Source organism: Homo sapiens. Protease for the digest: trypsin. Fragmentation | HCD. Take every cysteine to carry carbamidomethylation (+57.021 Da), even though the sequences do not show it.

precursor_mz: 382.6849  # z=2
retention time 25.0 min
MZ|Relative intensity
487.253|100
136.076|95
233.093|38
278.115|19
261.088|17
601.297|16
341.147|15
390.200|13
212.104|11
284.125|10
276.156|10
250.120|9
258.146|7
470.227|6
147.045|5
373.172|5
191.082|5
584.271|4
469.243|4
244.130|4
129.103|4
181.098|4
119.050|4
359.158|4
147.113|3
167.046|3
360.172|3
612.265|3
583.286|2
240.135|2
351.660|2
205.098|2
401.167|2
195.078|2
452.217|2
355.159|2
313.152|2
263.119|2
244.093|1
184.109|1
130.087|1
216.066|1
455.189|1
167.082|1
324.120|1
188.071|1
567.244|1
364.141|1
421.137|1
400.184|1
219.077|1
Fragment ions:
mz,ion
129.10,y1-H2O
130.09,y1-NH3
136.08,imm. Y
147.11,y1
184.11,int NP-CO
212.10,int NP
244.09,int NE
244.13,y4 2+
250.12,a2
258.15,y2-H2O
261.09,b2-NH3
276.16,y2
278.12,b2
341.15,int PNE
373.17,y3-NH3
390.20,y3
455.19,int NPNE
469.24,y4-H2O
470.23,y4-NH3
487.25,y4
583.29,y5-H2O
584.27,y5-NH3
601.30,y5
Candidate peptides:
1. YNPNEK (high, 99%)
Mods: none
Chemical formula: C33H49N9O12
Calculated mass: 763.3501 Da
Error: +6.8 ppm
Share of listed intensity explained: 77%
Backbone bonds with an ion: 5 of 5
Species: Homo sapiens
Neutral mass: 763.355 Da
Stretches of unproven order: none